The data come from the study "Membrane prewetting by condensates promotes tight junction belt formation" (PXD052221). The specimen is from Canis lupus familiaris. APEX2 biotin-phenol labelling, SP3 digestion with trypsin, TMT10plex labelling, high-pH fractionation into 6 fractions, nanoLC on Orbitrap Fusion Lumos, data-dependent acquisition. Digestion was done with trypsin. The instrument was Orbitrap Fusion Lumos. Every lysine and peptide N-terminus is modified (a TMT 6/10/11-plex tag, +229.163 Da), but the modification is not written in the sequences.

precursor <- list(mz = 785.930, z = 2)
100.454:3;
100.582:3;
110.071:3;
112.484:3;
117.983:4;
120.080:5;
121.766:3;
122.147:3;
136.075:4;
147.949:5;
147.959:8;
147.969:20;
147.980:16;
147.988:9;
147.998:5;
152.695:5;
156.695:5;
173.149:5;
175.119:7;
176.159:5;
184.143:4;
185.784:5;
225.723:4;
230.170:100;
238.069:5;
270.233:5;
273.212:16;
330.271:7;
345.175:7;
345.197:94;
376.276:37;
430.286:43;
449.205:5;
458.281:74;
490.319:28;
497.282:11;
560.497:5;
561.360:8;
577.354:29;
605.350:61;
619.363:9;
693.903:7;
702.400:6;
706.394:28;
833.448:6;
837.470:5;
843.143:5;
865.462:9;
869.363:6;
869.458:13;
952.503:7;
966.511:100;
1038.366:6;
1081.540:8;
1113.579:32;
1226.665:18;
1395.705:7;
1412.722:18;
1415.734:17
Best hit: DIFPYSENK - high, 99%
PTMs: only the fixed ones; Chemical formula: C67[13C]8H113N13[15N]2O21; Bonds covered: 8 of 8; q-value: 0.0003; Observed mass: 1569.845 Da; Residues whose order the peaks leave open: none
Identified fragments: 966.511 is y6 | 230.170 is whole tag | 345.197 is b1 | 458.281 is b2 | 605.350 is b3 | 430.286 is a2 | 376.276 is y1 | 1113.579 is y7 | 577.354 is a3 | 490.319 is y2 | 706.394 is y4 | 1226.665 is y8 | 869.458 is y5 | 865.462 is b5 | 619.363 is y3 | 1081.540 is b7 | 952.503 is b6 | 702.400 is b4 | 837.470 is a5 | 120.080 is imm. F | 136.075 is imm. Y